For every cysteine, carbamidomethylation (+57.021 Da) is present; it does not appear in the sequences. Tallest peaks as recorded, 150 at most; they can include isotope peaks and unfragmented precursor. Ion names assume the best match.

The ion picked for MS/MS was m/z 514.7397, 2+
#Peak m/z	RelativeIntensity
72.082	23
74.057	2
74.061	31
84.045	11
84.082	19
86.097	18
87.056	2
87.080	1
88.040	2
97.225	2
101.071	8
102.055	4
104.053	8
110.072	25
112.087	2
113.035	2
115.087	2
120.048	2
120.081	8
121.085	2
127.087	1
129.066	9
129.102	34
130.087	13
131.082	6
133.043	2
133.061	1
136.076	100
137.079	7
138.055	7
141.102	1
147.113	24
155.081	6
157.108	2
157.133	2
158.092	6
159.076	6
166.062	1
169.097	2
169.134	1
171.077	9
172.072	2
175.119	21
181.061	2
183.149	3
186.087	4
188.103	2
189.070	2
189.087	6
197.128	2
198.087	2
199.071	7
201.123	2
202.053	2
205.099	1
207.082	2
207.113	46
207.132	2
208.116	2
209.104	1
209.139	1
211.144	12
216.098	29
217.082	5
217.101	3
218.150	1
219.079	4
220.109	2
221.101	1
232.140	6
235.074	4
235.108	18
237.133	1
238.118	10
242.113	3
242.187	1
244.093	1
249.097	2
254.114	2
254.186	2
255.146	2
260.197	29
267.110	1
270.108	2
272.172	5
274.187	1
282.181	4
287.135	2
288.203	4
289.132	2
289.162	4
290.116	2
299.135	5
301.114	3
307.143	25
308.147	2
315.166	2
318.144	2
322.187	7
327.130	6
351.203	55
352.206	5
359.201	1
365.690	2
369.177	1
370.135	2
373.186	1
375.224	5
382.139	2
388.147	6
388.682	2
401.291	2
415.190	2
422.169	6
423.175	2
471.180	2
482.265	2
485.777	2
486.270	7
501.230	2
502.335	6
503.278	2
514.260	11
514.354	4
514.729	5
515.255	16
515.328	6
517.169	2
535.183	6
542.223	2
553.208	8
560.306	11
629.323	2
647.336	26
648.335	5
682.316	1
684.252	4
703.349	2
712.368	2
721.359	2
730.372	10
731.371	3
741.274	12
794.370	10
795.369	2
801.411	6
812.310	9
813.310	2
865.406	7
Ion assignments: 136.076 immonium Y, 207.113 a2, 129.102 y1-H2O, 260.197 y2, 647.336 y7, 147.113 y1, 84.082 immonium K-NH3, 235.108 b2, 86.097 immonium L/I, 130.087 y1-NH3, 560.306 y6, 794.370 y8, 730.372 y8-CH4SO, 104.053 immonium M, 137.079 immonium Y 13C, 865.406 y9, 801.411 y9-CH4SO, 648.335 y7 13C, 375.224 y3, 186.087 int GGA, 731.371 y8-CH4SO 13C, 301.114 int GGAD, 208.116 a2 13C, 88.040 immonium D, 318.144 b3-CH4SO, 795.369 y8 13C, 629.323 y7-H2O, 388.682 y8-H2O++, 503.278 y5, 315.166 y7-H2O++, 382.139 b3, 242.187 y2-H2O, 244.093 int GAD
Assignment: YAM(ox)SGGADLK
Confidence in the match: 0.99
Chemical formula: C43H69N11O16S
Theoretical neutral mass: 1027.4644 Da
Mass error: +0.4 ppm
Intensity explained: 41%
Protein: Lipoprotein (MXAN_0962, Q1DDQ0)
Position in protein: 547-556
Organism: Myxococcus xanthus
Precursor neutral mass: 1027.465 Da
Another precursor seems to contribute: TNAGMMDCK (2+, m/z 514.20): 216.098 b2, 287.135 b3, 307.143 y2, 422.169 y3, 553.208 y4, 684.252 y5, 741.274 y6, 812.310 y7

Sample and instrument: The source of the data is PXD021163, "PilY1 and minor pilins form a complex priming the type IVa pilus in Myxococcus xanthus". The biological source of the sample is Myxococcus xanthus DK 1622. The sample: strain: DK1622 derivative. Cleavage enzyme: trypsin. Analysis was carried out on Q Exactive.